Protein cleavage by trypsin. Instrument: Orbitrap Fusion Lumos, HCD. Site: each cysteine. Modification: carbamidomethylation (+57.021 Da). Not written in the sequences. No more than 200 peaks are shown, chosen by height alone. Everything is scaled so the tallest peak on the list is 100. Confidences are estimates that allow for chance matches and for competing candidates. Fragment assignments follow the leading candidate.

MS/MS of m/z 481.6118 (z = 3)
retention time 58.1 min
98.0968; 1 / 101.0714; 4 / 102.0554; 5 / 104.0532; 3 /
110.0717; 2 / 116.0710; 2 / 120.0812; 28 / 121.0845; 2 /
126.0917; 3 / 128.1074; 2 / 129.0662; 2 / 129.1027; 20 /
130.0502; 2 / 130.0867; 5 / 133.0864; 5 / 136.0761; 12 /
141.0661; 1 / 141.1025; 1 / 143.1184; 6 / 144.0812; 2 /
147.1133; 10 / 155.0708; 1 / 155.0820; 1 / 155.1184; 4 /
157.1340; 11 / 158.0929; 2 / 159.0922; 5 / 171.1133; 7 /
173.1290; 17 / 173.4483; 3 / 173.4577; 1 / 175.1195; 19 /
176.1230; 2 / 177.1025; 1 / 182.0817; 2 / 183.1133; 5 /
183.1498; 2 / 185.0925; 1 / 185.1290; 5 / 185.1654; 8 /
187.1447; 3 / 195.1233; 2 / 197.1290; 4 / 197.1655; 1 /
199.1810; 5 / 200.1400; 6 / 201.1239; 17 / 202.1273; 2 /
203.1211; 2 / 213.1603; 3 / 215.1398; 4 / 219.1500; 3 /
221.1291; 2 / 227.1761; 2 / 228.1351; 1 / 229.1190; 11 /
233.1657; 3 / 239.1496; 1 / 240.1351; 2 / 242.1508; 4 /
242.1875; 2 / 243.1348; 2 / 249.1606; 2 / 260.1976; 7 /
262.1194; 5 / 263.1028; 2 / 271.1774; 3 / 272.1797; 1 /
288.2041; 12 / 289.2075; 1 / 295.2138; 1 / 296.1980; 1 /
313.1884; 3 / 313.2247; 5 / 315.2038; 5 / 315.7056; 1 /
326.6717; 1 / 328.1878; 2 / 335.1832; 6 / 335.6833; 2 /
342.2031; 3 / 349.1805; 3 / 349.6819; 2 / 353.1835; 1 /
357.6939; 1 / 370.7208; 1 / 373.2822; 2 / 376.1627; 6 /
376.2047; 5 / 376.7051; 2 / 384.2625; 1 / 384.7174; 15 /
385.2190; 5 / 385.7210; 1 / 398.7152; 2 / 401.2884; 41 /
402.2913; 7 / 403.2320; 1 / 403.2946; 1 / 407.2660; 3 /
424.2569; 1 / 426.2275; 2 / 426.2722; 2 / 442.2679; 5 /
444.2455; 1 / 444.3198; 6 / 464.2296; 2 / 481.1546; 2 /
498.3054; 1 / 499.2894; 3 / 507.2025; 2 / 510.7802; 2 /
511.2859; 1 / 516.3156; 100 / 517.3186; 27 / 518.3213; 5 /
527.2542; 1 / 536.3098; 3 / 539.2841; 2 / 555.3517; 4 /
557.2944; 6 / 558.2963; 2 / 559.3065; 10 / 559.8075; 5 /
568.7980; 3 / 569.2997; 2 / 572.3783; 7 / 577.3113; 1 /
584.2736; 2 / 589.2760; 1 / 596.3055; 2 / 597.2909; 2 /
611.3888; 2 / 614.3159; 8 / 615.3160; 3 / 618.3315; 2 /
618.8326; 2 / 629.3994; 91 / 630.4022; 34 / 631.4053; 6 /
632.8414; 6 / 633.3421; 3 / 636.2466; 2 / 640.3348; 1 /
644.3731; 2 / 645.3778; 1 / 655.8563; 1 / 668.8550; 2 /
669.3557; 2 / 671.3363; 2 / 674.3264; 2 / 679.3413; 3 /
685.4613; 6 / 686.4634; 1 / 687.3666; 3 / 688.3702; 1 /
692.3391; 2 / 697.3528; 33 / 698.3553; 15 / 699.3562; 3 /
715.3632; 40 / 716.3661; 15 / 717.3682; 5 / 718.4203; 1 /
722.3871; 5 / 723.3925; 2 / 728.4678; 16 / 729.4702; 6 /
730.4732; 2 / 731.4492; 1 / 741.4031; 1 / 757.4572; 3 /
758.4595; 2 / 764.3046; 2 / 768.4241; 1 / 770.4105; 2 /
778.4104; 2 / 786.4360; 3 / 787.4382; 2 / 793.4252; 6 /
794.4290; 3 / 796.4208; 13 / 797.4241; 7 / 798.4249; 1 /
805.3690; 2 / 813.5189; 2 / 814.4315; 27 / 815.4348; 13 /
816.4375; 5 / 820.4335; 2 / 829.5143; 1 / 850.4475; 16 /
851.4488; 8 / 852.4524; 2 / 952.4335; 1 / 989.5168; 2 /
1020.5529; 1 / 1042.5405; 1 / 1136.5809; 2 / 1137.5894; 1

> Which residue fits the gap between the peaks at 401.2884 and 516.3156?
The match is aspartate (D): gap 115.0272, residue mass 115.0269.

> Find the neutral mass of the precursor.
Applying (m/z − 1.00728) × 3 yields 1441.814 Da.

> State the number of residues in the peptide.
Residue count: 13.

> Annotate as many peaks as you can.
102.0554	E immonium
157.1340	int(AI-CO)
158.0929	y(1)-NH3
173.1290	int(TV-CO)
175.1195	y(1)
176.1230	y(1) iso1
183.1133	b(2)-NH3
185.1290	int(AI)
185.1654	int(VL-CO)
199.1810	int(LL-CO)
200.1400	b(2)
201.1239	int(TV)
202.1273	int(TV) iso1
213.1603	int(VL)
215.1398	int(IE-CO)
227.1761	int(LL)
229.1190	int(LD)
243.1348	int(IE)
271.1774	y(2)-NH3
272.1797	y(2)-NH3 iso1
288.2041	y(2)
289.2075	y(2) iso1
295.2138	b(3)-H2O
296.1980	b(3)-NH3
313.2247	b(3)
315.2038	y(5)^2+
315.7056	y(5)^2+ iso1
328.1878	int(VLD)
342.2031	int(LDL)
349.1805	b(7)-H2O^2+
349.6819	b(7)-H2O^2+ iso1
384.2625	y(3)-NH3
398.7152	b(8)-H2O^2+
401.2884	y(3)
402.2913	y(3) iso1
403.2946	y(3) iso2
424.2569	b(4)-H2O
442.2679	b(4)
498.3054	y(4)-H2O
499.2894	y(4)-NH3
516.3156	y(4)
517.3186	y(4) iso1
518.3213	y(4) iso2
539.2841	b(5)-H2O
557.2944	b(5)
558.2963	b(5) iso1
596.3055	b(6)-H2O
597.2909	b(6)-NH3
611.3888	y(5)-H2O
614.3159	b(6)
615.3160	b(6) iso1
629.3994	y(5)
630.4022	y(5) iso1
631.4053	y(5) iso2
687.3666	a(7)
688.3702	a(7) iso1
697.3528	b(7)-H2O
698.3553	b(7)-H2O iso1
699.3562	b(7)-H2O iso2
715.3632	b(7)
716.3661	b(7) iso1
717.3682	b(7) iso2
728.4678	y(6)
729.4702	y(6) iso1
730.4732	y(6) iso2
786.4360	a(8)
787.4382	a(8) iso1
796.4208	b(8)-H2O
797.4241	b(8)-H2O iso1
798.4249	b(8)-H2O iso2
814.4315	b(8)
815.4348	b(8) iso1
816.4375	b(8) iso2
829.5143	y(7)
1042.5405	b(10)

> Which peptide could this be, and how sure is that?
#1 KAIEDGTVLDLLR	near certain

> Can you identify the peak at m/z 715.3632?
The peak at m/z 715.3632 comes from b(7), that is, the first 7 residues (KAIEDGT), charge 1+.

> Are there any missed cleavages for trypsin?
Yes: after K1 (1 in all).